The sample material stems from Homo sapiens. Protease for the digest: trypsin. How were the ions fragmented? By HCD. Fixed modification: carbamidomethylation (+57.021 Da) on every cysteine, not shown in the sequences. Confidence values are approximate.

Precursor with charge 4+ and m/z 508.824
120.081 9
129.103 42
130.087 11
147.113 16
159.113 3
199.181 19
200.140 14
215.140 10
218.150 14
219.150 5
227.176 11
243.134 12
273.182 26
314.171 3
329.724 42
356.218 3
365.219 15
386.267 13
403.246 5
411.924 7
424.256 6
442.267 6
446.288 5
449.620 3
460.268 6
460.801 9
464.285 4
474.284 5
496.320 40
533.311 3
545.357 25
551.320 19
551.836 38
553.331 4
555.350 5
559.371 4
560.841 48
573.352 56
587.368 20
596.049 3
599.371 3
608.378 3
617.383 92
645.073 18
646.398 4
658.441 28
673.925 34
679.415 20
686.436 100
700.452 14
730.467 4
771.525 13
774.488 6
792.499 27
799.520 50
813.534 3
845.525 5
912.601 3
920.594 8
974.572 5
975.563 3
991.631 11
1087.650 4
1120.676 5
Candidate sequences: {"VFRGLLLLEAKLKSVFAK": 0.99}
Calculated mass: 2031.2609 Da
Share of listed intensity explained: 84%
Bond coverage: 17 of 17
Protein: GrpE protein homolog 2, mitochondrial (GRPEL2, Q8TAA5)
Neutral mass: 2031.267 Da
Order not fixed by the main ion series: none
Assigned peaks:
- 147.113: y1+ +K
- 218.150: y2+ +A
- 365.219: y3+ +F
- 464.285: y4+ +V
- 551.320: y5+ +S
- 679.415: y6+ +K
- 792.499: y7+ +L
- 920.594: y8+ +K
- 460.801: y8++
- 991.631: y9+ +A
- 496.320: y9++
- 1120.676: y10+ +E
- 560.841: y10++
- 617.383: y11++ +L
- 411.924: y11+++
- 673.925: y12++ +L
- 449.620: y12+++
- 730.467: y13++ +L
- 596.049: y16+++ +RGL
- 645.073: y17+++ +F
- 403.246: b3+ +VFR
- 460.268: b4+ +G
- 573.352: b5+ +L
- 686.436: b6+ +L
- 799.520: b7+ +L
- 912.601: b8+ +L
- 129.103: y1-H2O+
- 130.087: y1-NH3+
- 200.140: y2-H2O+
- 533.311: y5-H2O+
- 774.488: y7-H2O+
- 551.836: y10-H2O++
- 608.378: y11-H2O++
- 219.150: a2+
- 545.357: a5+
- 658.441: a6+
- 771.525: a7+
- 199.181: internal LL-CO
- 215.140: internal LE-CO
- 227.176: internal LL
- 243.134: internal LE
- 314.171: internal LEA
- 356.218: internal LLE
- 442.267: internal LEAK
- 474.284: internal FRGL
- 120.081: F immonium